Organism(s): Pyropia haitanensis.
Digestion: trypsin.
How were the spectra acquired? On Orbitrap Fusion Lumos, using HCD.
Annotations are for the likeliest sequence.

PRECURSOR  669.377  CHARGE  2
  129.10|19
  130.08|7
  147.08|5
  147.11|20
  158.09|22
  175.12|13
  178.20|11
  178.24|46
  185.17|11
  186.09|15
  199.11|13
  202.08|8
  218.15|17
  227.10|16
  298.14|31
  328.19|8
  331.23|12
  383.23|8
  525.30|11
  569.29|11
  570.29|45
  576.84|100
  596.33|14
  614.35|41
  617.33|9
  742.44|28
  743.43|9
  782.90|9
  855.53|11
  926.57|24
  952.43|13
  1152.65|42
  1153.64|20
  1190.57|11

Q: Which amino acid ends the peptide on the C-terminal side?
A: It is lysine (K).

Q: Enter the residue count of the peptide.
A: The peptide has 13 residues.

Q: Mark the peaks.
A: 147.11 [y1 +K] | 218.15 [y2 +A] | 331.23 [y3 +I] | 614.35 [y6 +PAD] | 742.44 [y7 +K] | 855.53 [y8 +I] | 926.57 [y9 +A] | 1152.65 [y11 +PE] | 576.84 [y11 2+] | 186.09 [b2 +NA] | 596.33 [b12 2+] | 129.10 [y1-H2O] | 130.08 [y1-NH3] | 158.09 [a2] | 199.11 [PE-CO internal] | 227.10 [PE internal] | 298.14 [APE internal]

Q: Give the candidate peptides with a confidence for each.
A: NAPEAIKPADIAK
Assignment confidence: near certain, 99%